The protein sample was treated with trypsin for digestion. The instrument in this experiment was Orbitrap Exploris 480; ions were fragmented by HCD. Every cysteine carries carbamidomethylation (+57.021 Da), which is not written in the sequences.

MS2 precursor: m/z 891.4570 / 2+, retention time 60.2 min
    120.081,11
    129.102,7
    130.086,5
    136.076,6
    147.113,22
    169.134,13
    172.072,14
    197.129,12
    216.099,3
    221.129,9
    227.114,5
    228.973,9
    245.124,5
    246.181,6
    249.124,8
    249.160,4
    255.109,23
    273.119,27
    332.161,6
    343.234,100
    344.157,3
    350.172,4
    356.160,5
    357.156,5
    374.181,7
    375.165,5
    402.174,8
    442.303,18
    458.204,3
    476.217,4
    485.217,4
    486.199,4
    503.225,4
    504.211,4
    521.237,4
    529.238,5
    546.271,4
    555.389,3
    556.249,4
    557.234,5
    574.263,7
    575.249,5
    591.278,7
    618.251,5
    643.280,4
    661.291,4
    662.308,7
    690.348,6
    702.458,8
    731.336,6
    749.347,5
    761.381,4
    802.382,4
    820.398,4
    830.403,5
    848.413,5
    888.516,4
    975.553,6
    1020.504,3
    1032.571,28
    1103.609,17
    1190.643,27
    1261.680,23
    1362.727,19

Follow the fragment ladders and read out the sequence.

The precursor appears at m/z 891.4570 with charge 2+; its neutral mass is 1780.899 Da.

y ladder (C-terminus first), start = water + proton (19.018):
y1 147.113: +128.095 = K
y2 246.181: +99.068 = V
y3 343.234: +97.053 = P
y4 442.303: +99.069 = V
y5 555.389: +113.086 = L/I
y6 702.458: +147.069 = F
y8 888.516: +186.058 = a gap that fits A + D, or E + G (order open)
y9 975.553: +87.037 = S
y10 1032.571: +57.018 = G
y11 1103.609: +71.038 = A
y12 1190.643: +87.034 = S
y13 1261.680: +71.037 = A
y14 1362.727: +101.047 = T
From the last y ion up to MH+: 419.18 = an unresolved gap

We read the b series from the N-terminus, starting from a proton (1.007):
b2 172.072: +171.065 = a gap that fits G + N (order open)
b3 273.119: +101.047 = T
b5 521.237: +248.118 = a gap that fits F + T (order open)

Given the precursor mass, the b ion at 273.119 and the y ion at 1362.727 break bonds that are 147.07 apart: F

So far the sequence reads (171.065 Da)TFTASAGS(186.058 Da)FLVPVK, with masses in place of the unread parts. Leu and Ile weigh the same, so both are written L.

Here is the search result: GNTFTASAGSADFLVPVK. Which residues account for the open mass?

171.065 Da is GN, whose residues add up to 171.064.
186.058 Da is AD, whose residues add up to 186.064.
Peptide mass: 1780.900 Da (calculated).

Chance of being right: 99%
Peak labels: imm. F = 120.081, y1-H2O = 129.102, y1-NH3 = 130.086, y1 = 147.113, int(VP-CO) = 169.134, b2 = 172.072, int(VP) = 197.129, int(NT) = 216.099, int(TF-CO) = 221.129, a3 = 245.124, y2 = 246.181, int(TF) = 249.124, b3-H2O = 255.109, b3 = 273.119, int(TFT-H2O) = 332.161, y3 = 343.234, int(TFT) = 350.172, b4-H2O = 402.174, y4 = 442.303, b5-H2O = 503.225, b5-NH3 = 504.211, b5 = 521.237, y5 = 555.389, b6-H2O = 574.263, b6-NH3 = 575.249, b7-H2O = 661.291, y6 = 702.458, y8 = 888.516, y9 = 975.553, y10 = 1032.571, y11 = 1103.609, y12 = 1190.643, y13 = 1261.680, y14 = 1362.727